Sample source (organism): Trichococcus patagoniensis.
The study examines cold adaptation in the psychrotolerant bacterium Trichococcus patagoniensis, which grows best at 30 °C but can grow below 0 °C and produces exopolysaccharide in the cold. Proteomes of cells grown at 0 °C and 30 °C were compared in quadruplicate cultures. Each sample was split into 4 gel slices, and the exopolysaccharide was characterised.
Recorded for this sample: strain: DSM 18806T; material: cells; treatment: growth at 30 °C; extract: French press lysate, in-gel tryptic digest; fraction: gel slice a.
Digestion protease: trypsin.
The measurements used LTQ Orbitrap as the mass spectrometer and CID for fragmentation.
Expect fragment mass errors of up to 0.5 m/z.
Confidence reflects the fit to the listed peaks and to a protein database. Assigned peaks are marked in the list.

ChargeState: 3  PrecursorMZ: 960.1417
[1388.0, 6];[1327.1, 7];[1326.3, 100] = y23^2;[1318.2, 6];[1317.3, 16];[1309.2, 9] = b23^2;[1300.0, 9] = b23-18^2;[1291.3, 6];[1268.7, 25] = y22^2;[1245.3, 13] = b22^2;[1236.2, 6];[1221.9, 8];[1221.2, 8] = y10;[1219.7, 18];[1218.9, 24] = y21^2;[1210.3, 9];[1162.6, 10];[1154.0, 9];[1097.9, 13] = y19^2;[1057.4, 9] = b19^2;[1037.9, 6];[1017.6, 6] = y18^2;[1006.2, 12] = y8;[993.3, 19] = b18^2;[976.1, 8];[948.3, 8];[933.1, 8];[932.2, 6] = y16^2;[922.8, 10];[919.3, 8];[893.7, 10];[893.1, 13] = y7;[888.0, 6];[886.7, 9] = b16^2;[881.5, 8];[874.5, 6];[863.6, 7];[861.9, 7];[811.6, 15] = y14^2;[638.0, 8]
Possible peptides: {"NIDVNEC[+57.0215]VAEINKSANTIQDFLQSR": "confident"}
Calculated mass: 2877.3927 Da
Mass error: +3.7 ppm
Cleavages seen: 14 of 24
Source protein: AIPR protein (C8U37_103125, A0A2T5IPM6)
Observed mass: 2877.403 Da